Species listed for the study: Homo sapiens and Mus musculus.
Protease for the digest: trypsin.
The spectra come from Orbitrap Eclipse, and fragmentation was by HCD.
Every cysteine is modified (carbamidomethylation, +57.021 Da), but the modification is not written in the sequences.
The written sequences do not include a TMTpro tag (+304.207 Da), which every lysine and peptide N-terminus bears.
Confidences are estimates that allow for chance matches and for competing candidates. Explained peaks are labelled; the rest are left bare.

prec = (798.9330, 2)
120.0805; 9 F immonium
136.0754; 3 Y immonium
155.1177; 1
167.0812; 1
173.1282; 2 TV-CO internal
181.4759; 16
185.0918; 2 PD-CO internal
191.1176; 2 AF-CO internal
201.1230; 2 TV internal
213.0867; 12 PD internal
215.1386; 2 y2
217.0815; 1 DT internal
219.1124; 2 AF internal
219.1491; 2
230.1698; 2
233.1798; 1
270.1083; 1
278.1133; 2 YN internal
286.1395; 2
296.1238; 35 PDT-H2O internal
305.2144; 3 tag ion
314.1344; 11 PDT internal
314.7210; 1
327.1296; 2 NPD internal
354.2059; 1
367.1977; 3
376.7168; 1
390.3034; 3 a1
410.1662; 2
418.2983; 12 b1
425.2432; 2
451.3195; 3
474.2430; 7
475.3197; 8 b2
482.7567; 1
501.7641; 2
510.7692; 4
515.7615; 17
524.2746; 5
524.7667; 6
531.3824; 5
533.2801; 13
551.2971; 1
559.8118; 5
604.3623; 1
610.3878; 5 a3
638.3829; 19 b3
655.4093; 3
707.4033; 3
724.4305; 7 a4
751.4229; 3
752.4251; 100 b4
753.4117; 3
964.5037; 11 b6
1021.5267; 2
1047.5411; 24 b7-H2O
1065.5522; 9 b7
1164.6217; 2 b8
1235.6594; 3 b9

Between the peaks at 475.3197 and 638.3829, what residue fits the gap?
For a gap of 163.0632, the match is tyrosine (Y), with residue mass 163.0633.

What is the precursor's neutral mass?
Take the m/z, subtract 1.00728, multiply what remains by 2, and you get 1595.851 Da.

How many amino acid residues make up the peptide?
It contains 12 residues.

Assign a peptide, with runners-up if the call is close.
IGYNPDTVAFVP
Probability correct: 99%

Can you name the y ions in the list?
y2.

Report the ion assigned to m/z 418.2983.
That peak, m/z 418.2983, is b1: the first residue (I), charge 1+.